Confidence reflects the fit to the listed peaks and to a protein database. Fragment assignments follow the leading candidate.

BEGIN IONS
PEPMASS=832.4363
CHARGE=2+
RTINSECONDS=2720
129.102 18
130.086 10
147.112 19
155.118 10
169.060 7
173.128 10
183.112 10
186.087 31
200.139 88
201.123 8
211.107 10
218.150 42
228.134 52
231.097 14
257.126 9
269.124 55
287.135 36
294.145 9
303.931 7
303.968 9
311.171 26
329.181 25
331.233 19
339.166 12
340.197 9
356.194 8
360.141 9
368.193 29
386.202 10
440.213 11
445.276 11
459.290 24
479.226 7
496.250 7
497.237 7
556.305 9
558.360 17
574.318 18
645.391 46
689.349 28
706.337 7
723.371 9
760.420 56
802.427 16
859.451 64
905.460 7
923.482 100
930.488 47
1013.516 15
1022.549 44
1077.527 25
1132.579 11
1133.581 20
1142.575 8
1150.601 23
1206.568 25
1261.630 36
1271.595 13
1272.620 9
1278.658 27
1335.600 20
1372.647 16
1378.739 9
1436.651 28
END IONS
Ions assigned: 147.112 y1, 218.150 y2, 331.233 y3, 459.290 y5, 558.360 y6, 645.391 y7, 760.420 y8, 923.482 y9, 1022.549 y10, 1150.601 y11, 1278.658 y12, 186.087 b2, 287.135 b3, 386.202 b4, 129.102 y1-H2O, 130.086 y1-NH3, 200.139 y2-H2O, 201.123 y2-NH3, 905.460 y9-H2O, 1133.581 y11-NH3, 1261.630 y12-NH3, 169.060 b2-NH3, 269.124 b3-H2O, 368.193 b4-H2O, 496.250 b5-H2O, 497.237 b5-NH3, 723.371 b7-H2O, 228.134 int(VQ), 257.126 int(QQ), 311.171 int(QTV-H2O), 329.181 int(QTV), 356.194 int(VQQ)
Top candidate: GQTVQQVYN[Deamidated]SVGALAK
Posterior probability: 99%
Close rivals: n/a
Elemental formula: C72H118N20O25 | Calculated monoisotopic mass: 1662.8577 Da | Intensity explained: 64% | Cleavages seen: 13 of 15 | Neutral mass: 1662.858 Da

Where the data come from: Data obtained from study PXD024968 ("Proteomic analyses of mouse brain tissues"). The biological material was derived from Mus musculus. Proteins were proteolysed with trypsin. Data were collected with HCD fragmentation on Q Exactive HF.